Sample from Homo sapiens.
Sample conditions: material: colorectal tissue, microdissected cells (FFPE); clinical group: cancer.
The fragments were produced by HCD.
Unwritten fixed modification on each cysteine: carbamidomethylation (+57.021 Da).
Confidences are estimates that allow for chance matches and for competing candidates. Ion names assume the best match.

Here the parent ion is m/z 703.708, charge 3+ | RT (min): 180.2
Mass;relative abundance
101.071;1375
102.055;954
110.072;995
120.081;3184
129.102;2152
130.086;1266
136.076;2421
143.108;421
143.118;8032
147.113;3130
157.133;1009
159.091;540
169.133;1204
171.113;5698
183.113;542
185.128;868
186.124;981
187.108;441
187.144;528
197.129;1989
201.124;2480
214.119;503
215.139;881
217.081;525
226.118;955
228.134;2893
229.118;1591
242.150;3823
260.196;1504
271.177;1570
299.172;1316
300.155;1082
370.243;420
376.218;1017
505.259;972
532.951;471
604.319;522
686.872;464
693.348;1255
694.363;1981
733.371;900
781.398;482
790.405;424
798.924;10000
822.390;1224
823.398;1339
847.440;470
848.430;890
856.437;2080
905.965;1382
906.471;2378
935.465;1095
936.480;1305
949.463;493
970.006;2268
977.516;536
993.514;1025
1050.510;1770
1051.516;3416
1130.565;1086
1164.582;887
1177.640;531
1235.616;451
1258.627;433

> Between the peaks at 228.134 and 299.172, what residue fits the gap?
The match is alanine (A): gap 71.038, residue mass 71.037.

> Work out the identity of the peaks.
y1 147.113 | y3 376.218 | y4 505.259 | y5 604.319 | y6 733.371 | y8 993.514 | y9 1130.565 | y10 1258.627 | y13 2+ 798.924 | y14 2+ 856.437 | y15 2+ 905.965 | y17 2+ 970.006 | b2 171.113 | b3 228.134 | b4 299.172 | y1-H2O 129.102 | y1-NH3 130.086 | y13-NH3 2+ 790.405 | y14-H2O 2+ 847.440 | a2 143.118 | a4 271.177 | internal EV-CO 201.124 | internal PQ 226.118 | internal EV 229.118 | internal QL 242.150 | Q immonium 101.071 | E immonium 102.055 | H immonium 110.072 | F immonium 120.081 | y15 2+ isotope 906.471

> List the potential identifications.
- GLGAVDPQLQHFIEVETQK, 99%